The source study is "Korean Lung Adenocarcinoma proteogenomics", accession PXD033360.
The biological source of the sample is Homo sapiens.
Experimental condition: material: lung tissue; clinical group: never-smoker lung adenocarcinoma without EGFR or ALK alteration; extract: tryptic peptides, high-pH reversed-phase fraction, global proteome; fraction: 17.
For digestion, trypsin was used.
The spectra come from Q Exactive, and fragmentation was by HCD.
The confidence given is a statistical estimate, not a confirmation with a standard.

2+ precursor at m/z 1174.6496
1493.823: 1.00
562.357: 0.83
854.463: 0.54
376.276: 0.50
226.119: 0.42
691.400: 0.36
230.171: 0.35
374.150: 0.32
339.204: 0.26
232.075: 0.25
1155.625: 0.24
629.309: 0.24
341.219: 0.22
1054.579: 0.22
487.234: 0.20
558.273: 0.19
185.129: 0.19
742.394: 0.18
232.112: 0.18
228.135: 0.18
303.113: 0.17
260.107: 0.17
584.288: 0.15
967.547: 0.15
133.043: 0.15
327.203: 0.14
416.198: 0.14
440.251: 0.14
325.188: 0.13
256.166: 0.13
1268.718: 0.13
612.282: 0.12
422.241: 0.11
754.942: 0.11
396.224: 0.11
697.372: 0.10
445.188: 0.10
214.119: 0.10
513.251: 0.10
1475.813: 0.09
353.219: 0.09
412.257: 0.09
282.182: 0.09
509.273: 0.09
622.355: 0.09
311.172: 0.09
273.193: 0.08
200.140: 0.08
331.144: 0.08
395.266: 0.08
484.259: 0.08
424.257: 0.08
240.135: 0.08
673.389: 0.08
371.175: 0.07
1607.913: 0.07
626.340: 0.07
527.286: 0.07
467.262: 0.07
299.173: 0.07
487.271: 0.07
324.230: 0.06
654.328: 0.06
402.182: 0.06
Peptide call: LAAC(cam)VNLIPQITSIYEWK(tmt) (confidence 99%)
Modifications: carbamidomethylation on C4 and a TMT 6/10/11-plex tag on K18; Precursor error: +1.4 ppm; Share of listed intensity explained: 78%; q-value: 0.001; Stretches of unproven order: L1-A2, V5-N6, P9-Q10
Labelled peaks: 376.276 y1, 562.357 y2, 691.400 y3, 854.463 y4, 967.547 y5, 1054.579 y6, 1155.625 y7, 1268.718 y8, 1493.823 y10, 185.129 b2, 256.166 b3, 416.198 b4, 629.309 b6, 742.394 b7, 673.389 y3-H2O, 1475.813 y10-H2O, 612.282 b6-NH3, 200.140 internal NL-CO, 214.119 internal VN, 226.119 internal PQ, 228.135 internal NL, 232.075 internal AC(cam), 232.112 internal C(cam)V-CO, 260.107 internal C(cam)V, 303.113 internal AAC(cam), 324.230 internal LIP, 327.203 internal VNL, 331.144 internal AC(cam)V, 339.204 internal IPQ, 341.219 internal NLI, 374.150 internal C(cam)VN, 402.182 internal AAC(cam)V, 440.251 internal PQIT, 445.188 internal AC(cam)VN, 487.234 internal C(cam)VNL, 527.286 internal PQITS, 133.043 imm. C(cam), 230.171 tag ion